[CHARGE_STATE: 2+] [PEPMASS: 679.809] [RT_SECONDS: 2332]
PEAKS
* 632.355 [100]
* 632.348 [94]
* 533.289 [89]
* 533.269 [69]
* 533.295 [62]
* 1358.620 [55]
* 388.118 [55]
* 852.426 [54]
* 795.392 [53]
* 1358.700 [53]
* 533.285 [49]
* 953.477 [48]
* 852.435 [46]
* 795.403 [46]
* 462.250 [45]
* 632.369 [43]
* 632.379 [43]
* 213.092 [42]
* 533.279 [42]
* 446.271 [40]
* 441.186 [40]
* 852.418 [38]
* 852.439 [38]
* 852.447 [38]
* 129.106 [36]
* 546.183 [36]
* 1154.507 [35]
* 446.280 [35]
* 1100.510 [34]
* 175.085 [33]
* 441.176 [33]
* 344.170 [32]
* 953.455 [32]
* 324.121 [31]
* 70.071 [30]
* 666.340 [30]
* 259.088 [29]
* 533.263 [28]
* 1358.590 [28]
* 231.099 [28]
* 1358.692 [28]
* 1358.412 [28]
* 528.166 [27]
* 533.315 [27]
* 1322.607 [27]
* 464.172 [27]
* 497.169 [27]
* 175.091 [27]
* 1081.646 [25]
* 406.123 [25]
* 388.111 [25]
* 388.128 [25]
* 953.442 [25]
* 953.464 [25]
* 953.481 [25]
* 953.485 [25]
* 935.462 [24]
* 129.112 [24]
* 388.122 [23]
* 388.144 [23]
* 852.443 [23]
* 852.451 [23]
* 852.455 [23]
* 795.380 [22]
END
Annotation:
- 462.250: y3
- 533.285: y4
- 632.348: y5
- 795.403: y6
- 852.435: y7
- 953.485: y8
- 1100.510: y9
- 259.088: b2
- 406.123: b3
- 1154.507: b10
- 344.170: y2-NH3
- 935.462: y8-H2O
- 388.118: b3-H2O
- 546.183: b5-H2O
- 231.099: a2
- 1358.590: p
- 129.112: imm. R
ID: EEM(+15.99)TGYVATRW (prob. 99%)
Modifications: oxidation on M3
Bond coverage: 8 of 10
Taxon: Homo sapiens
Measured neutral mass: 1357.603 Da
Order not shown by the fragments: T9-R10

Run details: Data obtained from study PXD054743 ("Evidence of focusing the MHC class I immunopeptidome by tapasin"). Sample: Homo sapiens. The sample: strain: LCL 721.220; material: B-lymphoblast cell line; genotype: HLA-B*44:02 with tapasin; extract: MHC class I immunoaffinity purified peptides, acid eluted; fraction: 8. Note that the peptides were measured with no protease digestion. These spectra were measured on TripleTOF 5600.